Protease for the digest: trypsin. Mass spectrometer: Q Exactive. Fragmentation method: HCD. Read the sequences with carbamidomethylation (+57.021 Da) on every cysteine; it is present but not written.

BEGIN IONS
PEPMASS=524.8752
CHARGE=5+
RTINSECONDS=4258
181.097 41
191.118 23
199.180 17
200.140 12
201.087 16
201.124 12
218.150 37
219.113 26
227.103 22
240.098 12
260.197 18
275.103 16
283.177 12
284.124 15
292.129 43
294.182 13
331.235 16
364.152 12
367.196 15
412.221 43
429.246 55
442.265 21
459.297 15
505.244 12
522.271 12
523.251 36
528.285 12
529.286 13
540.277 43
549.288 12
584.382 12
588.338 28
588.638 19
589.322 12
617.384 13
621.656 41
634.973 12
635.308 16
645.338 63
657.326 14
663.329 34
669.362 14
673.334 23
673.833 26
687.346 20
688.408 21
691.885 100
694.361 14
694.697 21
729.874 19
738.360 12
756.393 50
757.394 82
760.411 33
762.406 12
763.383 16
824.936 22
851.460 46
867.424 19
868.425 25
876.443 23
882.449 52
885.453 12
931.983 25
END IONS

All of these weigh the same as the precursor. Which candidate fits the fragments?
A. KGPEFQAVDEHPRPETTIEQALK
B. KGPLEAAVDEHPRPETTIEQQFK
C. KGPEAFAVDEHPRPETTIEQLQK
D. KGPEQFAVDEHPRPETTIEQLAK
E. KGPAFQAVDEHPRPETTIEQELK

D

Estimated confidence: 0.99
Interpreted peaks: FA-CO internal = 191.12, y2-H2O = 200.14, y2-NH3 = 201.12, y2 = 218.15, FA internal = 219.11, PE internal = 227.10, b3 = 283.18, GPE internal = 284.12, y3 = 331.24, b4 = 412.22, y11+++ = 429.25, y4-NH3 = 442.27, y4 = 459.30, b5-H2O = 522.27, b5-NH3 = 523.25, b5 = 540.28, y5 = 588.34, y15+++ = 588.64, y16+++ = 621.66, y17+++ = 645.34, b6 = 687.35, y12++ = 691.89, y18+++ = 694.36, y18+++ 13C = 694.70, y13++ = 760.41, y14++ = 824.94, y15++ = 882.45, y16++ = 931.98